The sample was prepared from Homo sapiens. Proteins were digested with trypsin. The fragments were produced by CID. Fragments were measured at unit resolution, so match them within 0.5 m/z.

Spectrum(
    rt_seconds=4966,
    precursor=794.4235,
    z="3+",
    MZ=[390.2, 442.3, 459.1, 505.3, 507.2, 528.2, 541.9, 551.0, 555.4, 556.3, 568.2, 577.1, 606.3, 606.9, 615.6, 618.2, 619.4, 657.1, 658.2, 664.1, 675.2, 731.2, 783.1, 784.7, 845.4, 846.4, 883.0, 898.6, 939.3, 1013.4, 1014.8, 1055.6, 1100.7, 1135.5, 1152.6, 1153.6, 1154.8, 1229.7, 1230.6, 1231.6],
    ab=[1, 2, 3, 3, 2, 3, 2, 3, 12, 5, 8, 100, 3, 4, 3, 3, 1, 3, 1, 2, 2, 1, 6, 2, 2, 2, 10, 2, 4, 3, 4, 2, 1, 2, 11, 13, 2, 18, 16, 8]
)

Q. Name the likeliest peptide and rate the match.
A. (tmt)-LVLPMDDSEPPLNLLDNTR (very high)

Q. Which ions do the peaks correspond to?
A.
577.1  y10^2+
1229.7  b9
1230.6  b9 iso1
555.4  b3
1152.6  y10
556.3  b3 iso1
606.3  b9-18^2+
505.3  y4
528.2  y9^2+
618.2  y5
1013.4  b7
845.4  y7
664.1  b10^2+
442.3  b2
1055.6  y9
390.2  y3
619.4  y5 iso1

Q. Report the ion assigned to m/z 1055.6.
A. The ion observed at m/z 1055.6 is y9. It represents the last 9 residues (PLNLLDNTR), charge 1+.

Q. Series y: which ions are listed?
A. y3, y4, y5, y7, y9 and y10.

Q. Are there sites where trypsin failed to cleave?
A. No, none.